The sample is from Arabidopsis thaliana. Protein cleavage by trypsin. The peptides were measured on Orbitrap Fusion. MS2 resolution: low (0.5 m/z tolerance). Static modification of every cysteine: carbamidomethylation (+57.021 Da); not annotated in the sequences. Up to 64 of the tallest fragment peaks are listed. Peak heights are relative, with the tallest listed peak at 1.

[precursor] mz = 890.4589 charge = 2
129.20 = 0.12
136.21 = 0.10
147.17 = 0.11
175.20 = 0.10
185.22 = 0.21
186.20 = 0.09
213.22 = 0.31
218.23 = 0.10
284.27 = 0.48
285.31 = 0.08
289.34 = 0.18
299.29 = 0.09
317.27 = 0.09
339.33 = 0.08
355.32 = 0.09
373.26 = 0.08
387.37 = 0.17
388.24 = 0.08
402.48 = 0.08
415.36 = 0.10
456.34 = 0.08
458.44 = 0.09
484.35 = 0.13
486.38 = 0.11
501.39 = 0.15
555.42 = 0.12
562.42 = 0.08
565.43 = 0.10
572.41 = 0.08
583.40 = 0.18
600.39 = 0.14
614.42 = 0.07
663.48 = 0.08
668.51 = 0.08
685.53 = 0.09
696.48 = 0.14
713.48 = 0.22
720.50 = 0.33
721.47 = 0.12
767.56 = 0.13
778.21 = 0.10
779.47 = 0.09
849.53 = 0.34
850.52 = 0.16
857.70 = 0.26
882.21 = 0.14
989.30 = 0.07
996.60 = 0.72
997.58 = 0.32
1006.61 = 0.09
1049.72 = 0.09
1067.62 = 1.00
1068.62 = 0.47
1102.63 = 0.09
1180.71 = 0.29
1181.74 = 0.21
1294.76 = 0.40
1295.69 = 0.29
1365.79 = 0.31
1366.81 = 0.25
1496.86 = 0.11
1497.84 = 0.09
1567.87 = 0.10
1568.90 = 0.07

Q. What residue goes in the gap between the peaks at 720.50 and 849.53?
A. Difference 129.03, in line with glutamate (E) (residue mass 129.04).

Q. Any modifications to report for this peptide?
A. No, none.

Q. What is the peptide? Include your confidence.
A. VLAMANLAFEGTCIAAK, probability 99%

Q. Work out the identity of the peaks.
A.
129.20 y1-H2O
147.17 y1
185.22 a2
213.22 b2
218.23 y2
284.27 b3
289.34 y3
387.37 a4
402.48 y4
415.36 b4
458.44 a5
486.38 b5
562.42 y5
572.41 a6
583.40 b6-NH3
600.39 b6
663.48 y6
685.53 a7
696.48 b7-NH3
713.48 b7
720.50 y7
721.47 y7 isotope
767.56 b8-NH3
849.53 y8
850.52 y8 isotope
996.60 y9
997.58 y9 isotope
1067.62 y10
1068.62 y10 isotope
1180.71 y11
1181.74 y11 isotope
1294.76 y12
1295.69 y12 isotope
1365.79 y13
1366.81 y13 isotope
1496.86 y14
1497.84 y14 isotope
1567.87 y15
1568.90 y15 isotope

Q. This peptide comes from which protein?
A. Beta-amylase 2, chloroplastic (BAM2, O65258), residues 361 to 377 (not unique: other genes encoding it, 1).

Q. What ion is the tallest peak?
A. The signal at m/z 1067.62 corresponds to y10, namely the last 10 residues (AFEGTCIAAK), charge 1+.